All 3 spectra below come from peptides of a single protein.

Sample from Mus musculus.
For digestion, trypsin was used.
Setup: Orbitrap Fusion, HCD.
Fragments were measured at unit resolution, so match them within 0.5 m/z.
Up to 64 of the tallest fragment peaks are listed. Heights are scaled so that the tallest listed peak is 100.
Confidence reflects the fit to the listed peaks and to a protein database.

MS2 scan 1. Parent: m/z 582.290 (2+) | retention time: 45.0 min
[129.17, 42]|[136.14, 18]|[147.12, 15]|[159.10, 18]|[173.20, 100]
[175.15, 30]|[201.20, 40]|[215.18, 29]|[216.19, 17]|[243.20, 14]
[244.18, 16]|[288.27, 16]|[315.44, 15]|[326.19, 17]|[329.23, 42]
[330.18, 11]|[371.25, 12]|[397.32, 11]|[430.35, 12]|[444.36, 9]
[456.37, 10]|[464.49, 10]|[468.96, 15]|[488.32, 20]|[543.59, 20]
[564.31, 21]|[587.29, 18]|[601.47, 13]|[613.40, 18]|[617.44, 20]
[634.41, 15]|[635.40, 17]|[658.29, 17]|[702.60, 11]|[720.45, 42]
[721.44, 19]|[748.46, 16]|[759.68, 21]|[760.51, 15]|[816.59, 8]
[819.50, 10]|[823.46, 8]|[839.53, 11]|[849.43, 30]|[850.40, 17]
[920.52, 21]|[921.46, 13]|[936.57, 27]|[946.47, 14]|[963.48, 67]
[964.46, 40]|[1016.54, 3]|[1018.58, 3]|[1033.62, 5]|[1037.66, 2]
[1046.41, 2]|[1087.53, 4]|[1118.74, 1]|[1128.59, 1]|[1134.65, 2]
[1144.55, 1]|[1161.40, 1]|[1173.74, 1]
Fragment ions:
mz,ion
175.15,y1
288.27,y2
488.32,y4
617.44,y5
720.45,y6
849.43,y7
963.48,y8
201.20,b2
444.36,b4
946.47,y8-17
658.29,b6-18
173.20,a2
721.44,y6 13C
850.40,y7 13C
964.46,y8 13C
ID: SLNECESLLR
Probability correct: 99%

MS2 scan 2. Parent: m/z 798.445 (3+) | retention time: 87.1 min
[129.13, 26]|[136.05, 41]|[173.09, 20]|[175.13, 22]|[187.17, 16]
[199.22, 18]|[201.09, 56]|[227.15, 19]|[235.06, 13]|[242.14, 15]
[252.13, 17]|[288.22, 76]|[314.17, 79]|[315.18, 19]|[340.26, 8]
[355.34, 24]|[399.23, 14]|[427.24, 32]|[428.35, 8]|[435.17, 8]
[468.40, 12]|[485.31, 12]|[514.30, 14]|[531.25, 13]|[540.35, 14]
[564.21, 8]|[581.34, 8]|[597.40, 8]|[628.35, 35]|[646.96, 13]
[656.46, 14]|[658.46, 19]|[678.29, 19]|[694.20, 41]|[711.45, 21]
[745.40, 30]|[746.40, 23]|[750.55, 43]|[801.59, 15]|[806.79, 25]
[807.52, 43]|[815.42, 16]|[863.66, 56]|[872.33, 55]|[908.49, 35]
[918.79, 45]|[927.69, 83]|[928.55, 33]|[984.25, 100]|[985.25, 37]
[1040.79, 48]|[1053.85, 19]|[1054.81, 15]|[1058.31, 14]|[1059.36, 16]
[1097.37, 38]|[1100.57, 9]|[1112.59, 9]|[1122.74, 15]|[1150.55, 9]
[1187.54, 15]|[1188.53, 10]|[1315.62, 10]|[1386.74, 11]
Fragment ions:
mz,ion
175.13,y1
288.22,y2
531.25,y4
678.29,y5
815.42,y6
1187.54,y9
1315.62,y10
658.46,y10(2+)
1386.74,y11
750.55,y12(2+)
806.79,y13(2+)
863.66,y14(2+)
927.69,y15(2+)
984.25,y16(2+)
656.46,y16(3+)
1040.79,y17(2+)
1097.37,y18(2+)
201.09,b2
314.17,b3
427.24,b4
540.35,b5
1053.85,b18(2+)
514.30,y4-17
173.09,a2
399.23,a4
694.20,y11(2+) or y17(3+)
428.35,b4 13C
1188.53,y9 13C
ID: AELLLQLLLAKEQDHFQDLR
Probability correct: 99%

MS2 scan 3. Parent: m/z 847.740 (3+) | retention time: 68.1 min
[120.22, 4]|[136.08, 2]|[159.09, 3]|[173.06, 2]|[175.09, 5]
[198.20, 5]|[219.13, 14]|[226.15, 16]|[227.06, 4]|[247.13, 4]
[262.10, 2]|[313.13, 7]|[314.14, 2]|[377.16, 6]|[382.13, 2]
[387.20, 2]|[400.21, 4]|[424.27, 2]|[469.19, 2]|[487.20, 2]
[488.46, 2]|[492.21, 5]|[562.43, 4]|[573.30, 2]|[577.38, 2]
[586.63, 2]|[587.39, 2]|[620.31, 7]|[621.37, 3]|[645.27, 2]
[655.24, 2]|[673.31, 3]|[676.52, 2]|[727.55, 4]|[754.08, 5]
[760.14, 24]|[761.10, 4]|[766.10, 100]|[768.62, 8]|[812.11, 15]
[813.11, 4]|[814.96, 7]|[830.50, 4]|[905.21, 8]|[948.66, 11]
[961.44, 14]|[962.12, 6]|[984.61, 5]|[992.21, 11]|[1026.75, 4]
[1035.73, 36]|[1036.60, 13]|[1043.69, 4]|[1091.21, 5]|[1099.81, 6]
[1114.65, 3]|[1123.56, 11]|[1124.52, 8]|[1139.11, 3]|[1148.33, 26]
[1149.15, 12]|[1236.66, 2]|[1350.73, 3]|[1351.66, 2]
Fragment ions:
mz,ion
175.09,y1
377.16,y3
492.21,y4
620.31,y5
1123.56,y9
562.43,y9(2+)
1236.66,y10
1350.73,y11
768.62,y13(2+)
812.11,y14(2+)
948.66,y16(2+)
992.21,y17(2+)
1035.73,y18(2+)
1099.81,y19(2+)
1148.33,y20(2+)
766.10,y20(3+)
247.13,b2
961.44,b17(2+)
1139.11,y20-18(2+)
587.39,b11-18(2+)
219.13,a2
120.22,immonium F
159.09,immonium W
621.37,y5 13C
1124.52,y9 13C
1351.66,y11 13C
ID: VFPQSSSWSGQNIFENIKDSDR
Probability correct: 99%

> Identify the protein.
Disks large homolog 5 (Dlg5, E9Q9R9).